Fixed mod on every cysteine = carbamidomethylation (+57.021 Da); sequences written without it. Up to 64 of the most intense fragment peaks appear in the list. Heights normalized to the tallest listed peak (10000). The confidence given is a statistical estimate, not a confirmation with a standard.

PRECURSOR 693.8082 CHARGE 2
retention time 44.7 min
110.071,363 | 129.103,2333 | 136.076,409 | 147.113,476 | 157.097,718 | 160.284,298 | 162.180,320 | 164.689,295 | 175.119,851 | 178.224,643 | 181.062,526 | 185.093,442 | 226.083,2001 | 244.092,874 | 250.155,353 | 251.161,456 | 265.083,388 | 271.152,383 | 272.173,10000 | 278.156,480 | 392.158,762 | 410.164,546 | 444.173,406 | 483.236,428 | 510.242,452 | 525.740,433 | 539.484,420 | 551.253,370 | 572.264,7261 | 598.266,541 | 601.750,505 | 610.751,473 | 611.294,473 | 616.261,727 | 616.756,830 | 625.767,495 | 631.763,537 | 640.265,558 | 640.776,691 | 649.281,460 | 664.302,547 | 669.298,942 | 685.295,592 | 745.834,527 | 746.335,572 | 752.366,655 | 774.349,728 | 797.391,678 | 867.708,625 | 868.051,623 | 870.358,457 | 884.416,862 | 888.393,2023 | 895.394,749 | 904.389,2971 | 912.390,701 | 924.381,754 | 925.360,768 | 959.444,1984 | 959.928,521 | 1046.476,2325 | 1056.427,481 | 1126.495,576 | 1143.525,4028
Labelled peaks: y1-H2O at 129.10, Y immonium at 136.08, y1 at 147.11, b2-H2O at 226.08, b2 at 244.09, y2 at 278.16, b4-H2O at 410.16, y4 at 510.24, y10(2+) at 572.26, y5 at 611.29, parent-NH3(2+) at 685.30, y6 at 774.35, y7 at 888.39, y8 at 959.44, y9 at 1046.48, y10-NH3 at 1126.50, y10 at 1143.53
Candidate: ENPSANYTTMMK
Est. probability: 99%
Other contenders: -
Mods: none
Theoretical neutral mass: 1385.5955 Da
Explained intensity: 42%
Bonds covered: 9 of 11
Taxon: Mus musculus
Precursor neutral mass: 1385.602 Da
Residues the ladder does not order: E1-N2, T9-M10

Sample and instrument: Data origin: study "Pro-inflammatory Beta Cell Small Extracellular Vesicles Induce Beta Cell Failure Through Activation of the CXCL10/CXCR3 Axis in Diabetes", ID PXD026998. Sampled organism(s): Mus musculus. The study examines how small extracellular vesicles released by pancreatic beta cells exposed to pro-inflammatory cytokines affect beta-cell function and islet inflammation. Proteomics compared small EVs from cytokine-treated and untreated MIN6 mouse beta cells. Experimental condition: strain: MIN6; material: small extracellular vesicles from beta cells; treatment: pro-inflammatory cytokines. Protease used: trypsin. MS2 spectra: HCD, acquired on Orbitrap Fusion Lumos.